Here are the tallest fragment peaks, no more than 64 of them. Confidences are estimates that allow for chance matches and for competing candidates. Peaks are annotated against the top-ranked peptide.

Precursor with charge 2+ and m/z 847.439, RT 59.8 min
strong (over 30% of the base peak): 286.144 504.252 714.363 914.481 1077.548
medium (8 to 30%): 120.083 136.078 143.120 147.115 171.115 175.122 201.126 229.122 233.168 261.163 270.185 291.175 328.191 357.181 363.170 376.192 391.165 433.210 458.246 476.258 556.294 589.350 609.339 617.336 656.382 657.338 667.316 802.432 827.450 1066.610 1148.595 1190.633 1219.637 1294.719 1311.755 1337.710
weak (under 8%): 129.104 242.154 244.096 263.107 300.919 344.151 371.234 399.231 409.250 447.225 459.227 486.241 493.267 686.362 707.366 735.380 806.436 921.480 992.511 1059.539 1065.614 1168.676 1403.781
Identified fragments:
- 175.122: y1
- 556.294: y4
- 657.338: y5
- 714.363: y6
- 827.450: y7
- 914.481: y8
- 1077.548: y9
- 1190.633: y10
- 1337.710: y11
- 171.115: b2
- 242.154: b3
- 357.181: b4
- 504.252: b5
- 617.336: b6
- 1059.539: y9-H2O
- 486.241: b5-H2O
- 143.120: a2
- 476.258: a5
- 201.126: internal-SL
- 233.168: internal-FL-CO
- 244.096: internal-GAD
- 261.163: internal-FL
- 263.107: internal-DF
- 376.192: internal-DFL
- 391.165: internal-GADF
- 120.083: F immonium
- 136.078: Y immonium
Interpretation: IGADFLYSLGTLH[Oxidation]DR
Match probability: 70%
Other possibilities: none close
Precursor neutral mass: 1692.863 Da

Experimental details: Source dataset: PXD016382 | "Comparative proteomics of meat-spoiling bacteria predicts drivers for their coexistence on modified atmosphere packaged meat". The sample: material: bacterial cells; medium: meat simulation medium; time: exponential growth phase. Digestion of the proteins employed trypsin. Spectra from Q Exactive HF-X, fragmentation method HCD.